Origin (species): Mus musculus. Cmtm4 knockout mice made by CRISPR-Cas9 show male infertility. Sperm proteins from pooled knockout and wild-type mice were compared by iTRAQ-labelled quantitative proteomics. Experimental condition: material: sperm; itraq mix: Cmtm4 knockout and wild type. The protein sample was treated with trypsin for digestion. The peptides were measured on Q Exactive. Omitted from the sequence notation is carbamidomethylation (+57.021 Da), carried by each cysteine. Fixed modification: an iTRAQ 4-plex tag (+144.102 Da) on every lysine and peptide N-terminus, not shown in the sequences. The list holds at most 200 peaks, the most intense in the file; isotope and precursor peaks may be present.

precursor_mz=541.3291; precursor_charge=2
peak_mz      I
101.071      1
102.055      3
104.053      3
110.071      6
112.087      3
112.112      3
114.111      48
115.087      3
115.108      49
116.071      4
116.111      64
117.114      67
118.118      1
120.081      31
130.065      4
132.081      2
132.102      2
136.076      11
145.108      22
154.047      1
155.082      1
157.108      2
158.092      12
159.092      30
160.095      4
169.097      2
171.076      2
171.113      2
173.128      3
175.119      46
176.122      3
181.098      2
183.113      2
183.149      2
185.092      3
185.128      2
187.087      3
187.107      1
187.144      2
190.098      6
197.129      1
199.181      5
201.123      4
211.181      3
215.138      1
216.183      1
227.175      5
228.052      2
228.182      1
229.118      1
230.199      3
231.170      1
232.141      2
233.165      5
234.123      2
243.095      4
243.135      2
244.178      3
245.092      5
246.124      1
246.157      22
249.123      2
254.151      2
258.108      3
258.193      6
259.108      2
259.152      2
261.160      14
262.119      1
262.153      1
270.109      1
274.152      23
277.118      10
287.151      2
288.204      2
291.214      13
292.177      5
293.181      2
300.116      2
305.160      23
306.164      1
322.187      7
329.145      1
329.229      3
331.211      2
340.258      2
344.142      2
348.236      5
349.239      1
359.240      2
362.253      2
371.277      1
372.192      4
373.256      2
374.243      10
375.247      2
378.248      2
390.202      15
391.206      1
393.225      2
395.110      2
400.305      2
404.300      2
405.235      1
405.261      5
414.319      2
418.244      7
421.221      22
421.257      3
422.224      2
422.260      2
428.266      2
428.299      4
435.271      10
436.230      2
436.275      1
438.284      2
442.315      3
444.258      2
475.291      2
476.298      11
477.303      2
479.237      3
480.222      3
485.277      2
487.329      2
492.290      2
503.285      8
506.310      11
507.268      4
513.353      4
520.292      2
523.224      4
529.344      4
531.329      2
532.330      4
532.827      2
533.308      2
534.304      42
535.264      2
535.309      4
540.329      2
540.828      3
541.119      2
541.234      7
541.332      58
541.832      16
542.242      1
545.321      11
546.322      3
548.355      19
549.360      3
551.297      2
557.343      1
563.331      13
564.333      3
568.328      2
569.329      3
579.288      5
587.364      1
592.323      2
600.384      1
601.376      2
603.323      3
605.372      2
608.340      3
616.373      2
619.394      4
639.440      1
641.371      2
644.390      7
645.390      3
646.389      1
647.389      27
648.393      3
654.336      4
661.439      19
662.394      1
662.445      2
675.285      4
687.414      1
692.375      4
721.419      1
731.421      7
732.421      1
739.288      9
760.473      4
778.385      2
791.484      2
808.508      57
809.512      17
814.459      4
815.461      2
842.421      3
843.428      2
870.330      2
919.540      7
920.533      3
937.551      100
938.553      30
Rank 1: EFLLIFR
Estimated confidence: 99%
Alternatives: -
Formula: C51[13C]3H84N11[15N]O11; Calculated mass: 1080.6454 Da; Precursor mass error: -1.6 ppm; Bond coverage: 6 of 6; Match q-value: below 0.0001; Protein: EF-hand domain-containing protein D2 (Efhd2, Q9D8Y0); Position in protein: 152-158; Residues the ladder does not order: none
Marked peaks: 175.119 is y(1); 322.187 is y(2); 435.271 is y(3); 548.355 is y(4); 661.439 is y(5); 808.508 is y(6); 274.152 is b(1); 421.221 is b(2); 534.304 is b(3); 647.389 is b(4); 760.473 is b(5); 157.108 is y(1)-H2O; 158.092 is y(1)-NH3; 305.160 is y(2)-NH3; 418.244 is y(3)-NH3; 531.329 is y(4)-NH3; 791.484 is y(6)-NH3; 246.157 is a(1); 393.225 is a(2); 506.310 is a(3); 619.394 is a(4); 532.330 is p-H2O++; 541.332 is p++; 199.181 is internal-LL-CO; 227.175 is internal-LL; 233.165 is internal-FL-CO; 261.160 is internal-FL; 340.258 is internal-LLI; 374.243 is internal-FLL; 487.329 is internal-FLLI; 102.055 is imm(E); 112.087 is imm(R-NH3); 120.081 is imm(F); 145.108 is cleaved tag; 114.111 is reporter ion; 115.108 is reporter ion; 116.111 is reporter ion; 117.114 is reporter ion; 118.118 is reporter ion M+1; 176.122 is y(1) M+1; 306.164 is y(2)-NH3 M+1; 375.247 is internal-FLL M+1; 422.224 is b(2) M+1; 436.275 is y(3) M+1; 532.827 is p-H2O++ M+1; 535.309 is b(3) M+1; 541.832 is p++ M+1; 549.360 is y(4) M+1; 648.393 is b(4) M+1; 662.445 is y(5) M+1; 809.512 is y(6) M+1